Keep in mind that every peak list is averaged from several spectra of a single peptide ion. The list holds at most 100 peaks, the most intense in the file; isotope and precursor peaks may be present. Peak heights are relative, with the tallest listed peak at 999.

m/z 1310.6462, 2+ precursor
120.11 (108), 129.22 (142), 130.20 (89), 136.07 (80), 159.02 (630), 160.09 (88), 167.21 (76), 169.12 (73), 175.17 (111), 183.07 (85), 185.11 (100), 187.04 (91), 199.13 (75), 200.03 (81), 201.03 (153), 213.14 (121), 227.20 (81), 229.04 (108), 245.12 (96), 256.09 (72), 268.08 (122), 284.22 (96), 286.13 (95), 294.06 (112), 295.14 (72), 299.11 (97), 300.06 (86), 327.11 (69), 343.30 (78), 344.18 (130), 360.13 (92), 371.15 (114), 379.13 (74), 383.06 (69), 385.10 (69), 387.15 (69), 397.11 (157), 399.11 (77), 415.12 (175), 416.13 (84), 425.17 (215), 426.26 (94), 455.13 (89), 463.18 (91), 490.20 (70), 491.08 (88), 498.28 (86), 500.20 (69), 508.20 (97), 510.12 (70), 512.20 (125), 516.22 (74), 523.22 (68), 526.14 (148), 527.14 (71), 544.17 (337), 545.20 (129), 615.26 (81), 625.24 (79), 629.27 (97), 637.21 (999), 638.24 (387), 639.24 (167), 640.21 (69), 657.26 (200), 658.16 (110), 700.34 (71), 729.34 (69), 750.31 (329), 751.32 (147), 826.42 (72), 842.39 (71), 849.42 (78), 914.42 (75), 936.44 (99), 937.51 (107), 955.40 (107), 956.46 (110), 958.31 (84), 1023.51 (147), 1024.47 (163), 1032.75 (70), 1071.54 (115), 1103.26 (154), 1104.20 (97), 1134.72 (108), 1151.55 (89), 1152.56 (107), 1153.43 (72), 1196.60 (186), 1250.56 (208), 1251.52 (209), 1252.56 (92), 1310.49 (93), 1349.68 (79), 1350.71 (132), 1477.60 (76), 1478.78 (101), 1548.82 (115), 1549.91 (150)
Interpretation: DIWPSTEEIAQVVQ(deam)SSVLPDMFK
ID confidence: 90%
Could also be: DIWPSTEEIAQ(deam)VVQSSVLPDMFK, 5%
Same sequence; the site is what is uncertain.
Mods: deamidation on Q14 | Elemental formula: C118H182N26O39S | Intensity explained: 42% | Stretches of unproven order: D1-I2, S5-T6, P19-D20, F22-K23
Ion assignments (first sequence): 637.21 -> y5; 159.02 -> W immonium; 638.24 -> y5 13C; 750.31 -> y6; 425.17 -> y3; 1251.52 -> y11; 1196.60 -> y21^2+; 415.12 -> b3; 397.11 -> b3-H2O; 201.03 -> a2; 751.32 -> y6 13C; 1023.51 -> y9; 1350.71 -> y12; 512.20 -> b4; 1071.54 -> b9; 294.06 -> y2; 229.04 -> b2; 120.11 -> F immonium; 1152.56 -> y10; 1478.78 -> y13; 936.44 -> y8; 958.31 -> b8; 849.42 -> y7; 1153.43 -> y10 13C; 700.34 -> b6; 387.15 -> a3; 523.22 -> y4-NH3

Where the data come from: Source organism: Zea mays. Fragmentation type: HCD. The fragment scans are low resolution (about ±0.5 m/z).